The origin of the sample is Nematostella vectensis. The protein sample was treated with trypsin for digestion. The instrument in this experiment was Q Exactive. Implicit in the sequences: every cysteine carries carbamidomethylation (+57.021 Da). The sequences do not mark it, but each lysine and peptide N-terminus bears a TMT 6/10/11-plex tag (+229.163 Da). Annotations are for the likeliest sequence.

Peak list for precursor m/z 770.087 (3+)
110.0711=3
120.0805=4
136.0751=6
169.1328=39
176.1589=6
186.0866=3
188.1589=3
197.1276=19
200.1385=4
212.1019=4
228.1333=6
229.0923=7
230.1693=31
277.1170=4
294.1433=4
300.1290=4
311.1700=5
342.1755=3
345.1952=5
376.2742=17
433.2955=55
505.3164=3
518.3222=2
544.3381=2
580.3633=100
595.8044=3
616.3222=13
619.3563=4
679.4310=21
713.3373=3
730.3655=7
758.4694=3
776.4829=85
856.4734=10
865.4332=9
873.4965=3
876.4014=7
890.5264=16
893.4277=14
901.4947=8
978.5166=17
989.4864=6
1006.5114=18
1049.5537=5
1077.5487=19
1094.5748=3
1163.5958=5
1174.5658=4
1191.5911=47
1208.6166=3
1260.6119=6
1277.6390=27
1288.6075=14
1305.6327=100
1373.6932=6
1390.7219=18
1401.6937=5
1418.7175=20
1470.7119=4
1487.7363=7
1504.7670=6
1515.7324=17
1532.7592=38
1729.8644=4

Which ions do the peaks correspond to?
b9 1305.6327, y3 580.3633, y5 776.4829, y2 433.2955, b8 1191.5911, PV-CO internal 169.1328, b11 1532.7592, tag ion 230.1693, a9 1277.6390, y4 679.4310, b10 1418.7175, PV internal 197.1276, b7 1077.5487, a10 1390.7219, b6 1006.5114, y1 376.2742, a6 978.5166, b11-NH3 1515.7324, y6 890.5264, b5 893.4277, b9-NH3 1288.6075, b3 616.3222, a5 865.4332, b4 730.3655, b5-NH3 876.4014, NN internal 229.0923, b6-NH3 989.4864, imm. Y 136.0751, a11 1504.7670, NL internal 228.1333, a8 1163.5958, b1 345.1952, b10-NH3 1401.6937, a7 1049.5537, NPV internal 311.1700, b8-NH3 1174.5658, NP internal 212.1019, imm. F 120.0805, ANN internal 300.1290, NL-CO internal 200.1385, b4-NH3 713.3373, NNL internal 342.1755, y6-NH3 873.4965, AN internal 186.0866

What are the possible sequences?
DRDNYIANNLNPVFGK 99%